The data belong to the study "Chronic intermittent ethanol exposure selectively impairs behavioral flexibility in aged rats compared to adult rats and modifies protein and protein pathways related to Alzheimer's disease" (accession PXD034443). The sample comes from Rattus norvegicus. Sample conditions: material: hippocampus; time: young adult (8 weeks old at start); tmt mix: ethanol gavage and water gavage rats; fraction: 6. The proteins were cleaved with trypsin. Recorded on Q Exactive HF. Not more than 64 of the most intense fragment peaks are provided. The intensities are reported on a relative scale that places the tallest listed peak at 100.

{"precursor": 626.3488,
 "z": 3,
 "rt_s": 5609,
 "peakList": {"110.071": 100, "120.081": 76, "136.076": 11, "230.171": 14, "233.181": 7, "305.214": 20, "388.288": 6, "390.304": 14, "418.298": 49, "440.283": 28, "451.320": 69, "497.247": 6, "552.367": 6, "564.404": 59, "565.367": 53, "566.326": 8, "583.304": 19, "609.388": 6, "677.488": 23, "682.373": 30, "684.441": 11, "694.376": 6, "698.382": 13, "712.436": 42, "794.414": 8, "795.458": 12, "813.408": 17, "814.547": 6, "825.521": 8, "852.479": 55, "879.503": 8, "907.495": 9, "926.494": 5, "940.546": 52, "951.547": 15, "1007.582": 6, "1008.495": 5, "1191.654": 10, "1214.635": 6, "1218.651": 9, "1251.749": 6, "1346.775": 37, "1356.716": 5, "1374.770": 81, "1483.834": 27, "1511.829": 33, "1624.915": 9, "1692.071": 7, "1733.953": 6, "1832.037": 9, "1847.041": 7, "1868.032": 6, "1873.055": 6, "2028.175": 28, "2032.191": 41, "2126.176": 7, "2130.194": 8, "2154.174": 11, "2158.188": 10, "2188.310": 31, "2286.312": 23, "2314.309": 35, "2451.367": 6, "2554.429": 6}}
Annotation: 451.320 y1 +K[+304.2071]; 698.382 y3 +SC[+57.0215]; 813.408 y4 +D; 926.494 y5 +I; 583.304 b2 +[+304.2071]-YD; 682.373 b3 +V; 795.458 b4 +L; 852.479 b5 +G; 951.547 b6 +V; 440.283 a1; 136.076 imm(Y); 305.214 cleaved tag
Peptide candidates:
#1 [+304.2071]-YDVLGVIDSC[+57.0215]K[+304.2071] [99%]
PTMs: a TMTpro tag on the N-terminus, carbamidomethylation on C10 and a TMTpro tag on K11; Elemental formula: C71[13C]14H139N15[15N]4O25S; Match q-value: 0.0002; Protein match: Membrane-associated guanylate kinase, WW and PDZ domain-containing protein 1 (Magi1, Q4L1J4); Residues: 84-94; Protein's organism: Rattus norvegicus; Observed mass: 1876.025 Da; Residues the ladder does not order: Y1-D2, S9-C10